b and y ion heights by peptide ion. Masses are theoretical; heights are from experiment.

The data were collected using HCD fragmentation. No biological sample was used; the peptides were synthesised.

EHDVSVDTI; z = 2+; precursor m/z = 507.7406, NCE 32
    132.1019: I = 999 [y1+]
    233.1496: I = 639 [y2+]
    267.1088: I = 539 [b2+]
    382.1357: I = 679 [b3+]
    481.2041: I = 569 [b4+]
    568.2361: I = 559 [b5+]
    667.3046: I = 240 [b6+]
    782.3315: I = 629 [b7+]
    883.3792: I = 170 [b8+]

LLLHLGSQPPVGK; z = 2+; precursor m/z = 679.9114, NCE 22
    147.1128: I = 100 [y1+]
    204.1343: I = 240 [y2+]
    227.1754: I = 190 [b2+]
    400.2554: I = 60 [y4+]
    477.3184: I = 390 [b4+]
    497.3082: I = 689 [y5+]
    510.2853: I = 909 [y10++]
    528.8137: I = 40 [b10++]
    566.8273: I = 899 [y11++]
    590.4025: I = 669 [b5+]
    623.3693: I = 180 [y12++]
    712.3988: I = 60 [y7+]
    734.4559: I = 60 [b7+]
    769.4203: I = 999 [y8+]
    862.5145: I = 619 [b8+]
    882.5043: I = 490 [y9+]
    1019.5632: I = 230 [y10+]
    1132.6473: I = 140 [y11+]
    1155.6885: I = 230 [b11+]

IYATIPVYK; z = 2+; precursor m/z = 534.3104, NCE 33
    147.1128: I = 180 [y1+]
    277.1547: I = 220 [b2+]
    310.1761: I = 220 [y2+]
    348.1918: I = 30 [b3+]
    409.2445: I = 30 [y3+]
    449.2395: I = 30 [b4+]
    477.7684: I = 20 [y8++]
    506.2973: I = 999 [y4+]
    619.3813: I = 90 [y5+]
    720.4291: I = 190 [y6+]
    791.4662: I = 679 [y7+]
    954.5295: I = 230 [y8+]